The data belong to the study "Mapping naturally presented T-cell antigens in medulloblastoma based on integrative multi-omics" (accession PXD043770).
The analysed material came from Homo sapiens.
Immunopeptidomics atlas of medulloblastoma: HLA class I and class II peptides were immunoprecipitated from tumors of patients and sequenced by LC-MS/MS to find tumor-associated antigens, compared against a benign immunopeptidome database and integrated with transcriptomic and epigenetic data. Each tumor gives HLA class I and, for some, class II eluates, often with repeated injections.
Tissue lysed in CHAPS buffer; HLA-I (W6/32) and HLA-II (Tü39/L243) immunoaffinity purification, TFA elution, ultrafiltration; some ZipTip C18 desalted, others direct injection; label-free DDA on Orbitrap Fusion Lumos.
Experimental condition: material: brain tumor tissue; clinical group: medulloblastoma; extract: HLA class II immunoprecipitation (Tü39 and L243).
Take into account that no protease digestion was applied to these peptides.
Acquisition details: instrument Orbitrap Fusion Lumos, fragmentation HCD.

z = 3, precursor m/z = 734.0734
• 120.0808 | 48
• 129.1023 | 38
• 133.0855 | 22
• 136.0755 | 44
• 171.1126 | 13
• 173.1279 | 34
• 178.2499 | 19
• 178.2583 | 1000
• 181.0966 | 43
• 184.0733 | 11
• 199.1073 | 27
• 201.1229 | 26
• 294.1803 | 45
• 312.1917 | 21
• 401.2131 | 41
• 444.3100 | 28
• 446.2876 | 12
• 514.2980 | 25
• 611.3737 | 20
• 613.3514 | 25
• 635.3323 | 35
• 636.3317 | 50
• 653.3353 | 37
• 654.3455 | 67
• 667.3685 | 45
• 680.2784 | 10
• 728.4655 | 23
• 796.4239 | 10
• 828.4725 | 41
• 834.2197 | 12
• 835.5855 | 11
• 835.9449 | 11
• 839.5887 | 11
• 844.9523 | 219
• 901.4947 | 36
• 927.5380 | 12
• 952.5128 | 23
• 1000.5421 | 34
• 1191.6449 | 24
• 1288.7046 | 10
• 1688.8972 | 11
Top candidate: VTPTLPGETLTYVWKIPER (confidence 99%)
Monoisotopic mass: 2199.1940 Da; Intensity explained: 30%; Bonds covered: 9 of 18; Protein match: Ceruloplasmin (CP, P00450); Protein positions: 846-864; Measured neutral mass: 2199.198 Da; Stretches of unproven order: V1-T2, P3-T4, G7-L10, T11-Y12, W14-K15, P17-R19
Peak assignments:
- imm(Y), 136.08
- a(2), 173.13
- b(2), 201.12
- int. PTL-H2O, 294.18
- int. PTL, 312.19
- y(3), 401.21
- y(4), 514.30
- y(17)^3+, 667.37
- y(13)^2+, 796.42
- y(6), 828.47
- y(14)-H2O^2+, 835.94
- y(14)^2+, 844.95
- y(15)^2+, 901.49
- y(7), 927.54
- y(17)^2+, 1000.54
- y(9), 1191.64
- y(14), 1688.90